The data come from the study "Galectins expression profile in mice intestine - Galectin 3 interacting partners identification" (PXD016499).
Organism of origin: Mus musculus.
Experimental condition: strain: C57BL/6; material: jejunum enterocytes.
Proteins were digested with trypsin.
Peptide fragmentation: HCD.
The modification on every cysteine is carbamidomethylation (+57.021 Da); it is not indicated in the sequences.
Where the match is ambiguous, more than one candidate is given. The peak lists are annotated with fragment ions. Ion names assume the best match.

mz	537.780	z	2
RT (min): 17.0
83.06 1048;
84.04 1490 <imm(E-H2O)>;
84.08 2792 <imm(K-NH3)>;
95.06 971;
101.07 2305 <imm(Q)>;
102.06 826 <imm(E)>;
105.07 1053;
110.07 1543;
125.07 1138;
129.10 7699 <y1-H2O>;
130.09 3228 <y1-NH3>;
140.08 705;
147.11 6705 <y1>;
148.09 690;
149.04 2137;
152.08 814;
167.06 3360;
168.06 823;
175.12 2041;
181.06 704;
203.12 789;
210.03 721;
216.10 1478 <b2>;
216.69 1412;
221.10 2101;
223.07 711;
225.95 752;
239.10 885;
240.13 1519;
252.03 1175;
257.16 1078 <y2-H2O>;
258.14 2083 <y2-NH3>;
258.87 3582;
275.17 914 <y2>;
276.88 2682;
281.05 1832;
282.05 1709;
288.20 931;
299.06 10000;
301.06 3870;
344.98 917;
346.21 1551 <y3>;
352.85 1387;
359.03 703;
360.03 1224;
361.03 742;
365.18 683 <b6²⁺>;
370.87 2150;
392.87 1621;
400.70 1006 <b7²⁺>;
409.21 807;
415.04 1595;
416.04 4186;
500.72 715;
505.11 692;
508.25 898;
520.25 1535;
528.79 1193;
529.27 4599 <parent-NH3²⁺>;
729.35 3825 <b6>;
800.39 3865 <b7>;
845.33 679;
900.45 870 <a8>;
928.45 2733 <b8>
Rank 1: SQDRLEAQK, 0.99
Modifications: none | Elemental formula: C43H75N15O17 | Share of listed intensity explained: 41% | Cleavages seen: 4 of 8